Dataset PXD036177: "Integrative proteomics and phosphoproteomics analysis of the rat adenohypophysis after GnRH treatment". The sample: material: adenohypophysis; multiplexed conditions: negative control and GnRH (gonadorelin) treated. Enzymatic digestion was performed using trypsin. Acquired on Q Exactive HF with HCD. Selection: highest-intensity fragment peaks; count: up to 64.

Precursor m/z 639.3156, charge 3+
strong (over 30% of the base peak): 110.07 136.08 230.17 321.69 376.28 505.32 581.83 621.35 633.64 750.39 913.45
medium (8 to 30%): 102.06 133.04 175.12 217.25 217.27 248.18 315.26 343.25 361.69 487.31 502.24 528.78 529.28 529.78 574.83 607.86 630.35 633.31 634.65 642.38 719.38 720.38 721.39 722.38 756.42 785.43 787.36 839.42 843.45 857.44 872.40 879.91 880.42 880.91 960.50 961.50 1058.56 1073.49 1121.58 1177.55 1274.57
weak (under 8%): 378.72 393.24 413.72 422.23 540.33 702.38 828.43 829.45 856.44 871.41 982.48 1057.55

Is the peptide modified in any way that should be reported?
The answer is yes: a TMT 6/10/11-plex tag on the N-terminus, carbamidomethylation on C6 and a TMT 6/10/11-plex tag on K11.

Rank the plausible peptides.
* (tmt)-IYDEYC(cam)SNHEK(tmt) [0.99]

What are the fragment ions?
mz,ion
110.07,immonium H
376.28,y1
505.32,y2
230.17,tag ion
750.39,b4
136.08,immonium Y
633.64,prec-NH3+++
621.35,b3
321.69,y3++
913.45,b5
642.38,y3
133.04,immonium C(cam)
633.31,prec-H2O+++
843.45,y5
1274.57,b8
343.25,b1
756.42,y4
502.24,y6++
787.36,y10++
1073.49,b6
487.31,y2-H2O
102.06,immonium E
315.26,a1
422.23,y5++
378.72,y4++
413.72,y5-NH3++

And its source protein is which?
Phosphatidylinositol-3,4,5-trisphosphate-dependent Rac exchange factor 2 (Prex2, A0ABK0L6V7), residues 110 to 120.

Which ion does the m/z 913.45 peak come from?
The identity of the m/z 913.45 peak is b5: the first 5 residues (IYDEY), charge 1+.

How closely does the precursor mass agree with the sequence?
The error is +3.2 ppm relative to the theoretical m/z of 639.3135.

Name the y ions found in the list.
y1, y2, y3, y4, y5, y6 and y10.